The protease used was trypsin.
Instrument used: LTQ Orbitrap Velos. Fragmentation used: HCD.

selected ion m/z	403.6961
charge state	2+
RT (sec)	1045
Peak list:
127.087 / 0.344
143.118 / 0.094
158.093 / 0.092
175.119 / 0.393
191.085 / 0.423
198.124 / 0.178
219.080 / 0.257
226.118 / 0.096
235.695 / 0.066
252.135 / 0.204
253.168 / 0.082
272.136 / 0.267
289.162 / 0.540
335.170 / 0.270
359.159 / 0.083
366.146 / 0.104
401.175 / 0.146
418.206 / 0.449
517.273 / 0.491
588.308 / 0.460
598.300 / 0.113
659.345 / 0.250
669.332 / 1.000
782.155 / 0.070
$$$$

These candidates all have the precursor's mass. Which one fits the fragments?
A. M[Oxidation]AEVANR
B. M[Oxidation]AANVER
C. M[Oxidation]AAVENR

C fits best.

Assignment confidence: 0.99
Peak labels:
158.093 → y(1)-NH3
175.119 → y(1)
191.085 → a(2)
219.080 → b(2)
226.118 → b(3)-CH4SO
272.136 → y(2)-NH3
289.162 → y(2)
401.175 → y(3)-NH3
418.206 → y(3)
517.273 → y(4)
588.308 → y(5)
659.345 → y(6)